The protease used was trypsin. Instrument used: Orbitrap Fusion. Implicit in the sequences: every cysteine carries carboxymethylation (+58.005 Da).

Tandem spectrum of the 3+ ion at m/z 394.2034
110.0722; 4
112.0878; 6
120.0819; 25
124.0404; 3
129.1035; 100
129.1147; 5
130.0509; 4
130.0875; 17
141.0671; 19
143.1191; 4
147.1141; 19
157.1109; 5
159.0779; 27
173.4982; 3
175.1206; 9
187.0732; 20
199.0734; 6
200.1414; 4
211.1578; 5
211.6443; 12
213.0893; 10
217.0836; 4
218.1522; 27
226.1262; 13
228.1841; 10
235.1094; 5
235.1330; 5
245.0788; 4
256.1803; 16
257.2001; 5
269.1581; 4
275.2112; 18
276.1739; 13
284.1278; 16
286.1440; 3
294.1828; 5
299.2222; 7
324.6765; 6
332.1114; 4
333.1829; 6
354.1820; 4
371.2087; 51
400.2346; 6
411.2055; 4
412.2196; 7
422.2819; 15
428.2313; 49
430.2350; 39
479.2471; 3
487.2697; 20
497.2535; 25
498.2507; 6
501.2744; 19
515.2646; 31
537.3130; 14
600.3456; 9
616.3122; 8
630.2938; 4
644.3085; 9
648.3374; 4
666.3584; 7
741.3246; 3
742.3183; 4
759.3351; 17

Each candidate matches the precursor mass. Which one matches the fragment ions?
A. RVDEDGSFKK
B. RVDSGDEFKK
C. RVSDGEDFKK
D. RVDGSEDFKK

Choose D, RVDGSEDFKK. Matched b and y ions: 7 for A, 10 for B, 11 for C and 13 for D.

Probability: 0.99
Peak labels: [(129.1035, "y(1)-18"), (371.2087, "b(3)"), (428.2313, "b(4)"), (515.2646, "b(5)"), (497.2535, "b(5)-18"), (120.0819, "imm. F"), (487.2697, "a(5)"), (147.1141, "y(1)"), (275.2112, "y(2)"), (130.0875, "y(1)-17"), (759.3351, "b(7)"), (256.1803, "b(2)"), (422.2819, "y(3)"), (537.3130, "y(4)"), (276.1739, "internal FK"), (211.6443, "y(3)(2+)"), (228.1841, "a(2)"), (644.3085, "b(6)"), (616.3122, "a(6)"), (666.3584, "y(5)"), (400.2346, "a(4)"), (112.0878, "imm. R-17"), (324.6765, "y(5)-18(2+)"), (199.0734, "internal SE-18"), (129.1147, "a(1)"), (257.2001, "y(2)-18"), (217.0836, "internal SE"), (269.1581, "y(4)(2+)"), (648.3374, "y(5)-18"), (354.1820, "b(3)-17"), (245.0788, "internal ED"), (332.1114, "internal SED"), (411.2055, "b(4)-17"), (741.3246, "b(7)-18")]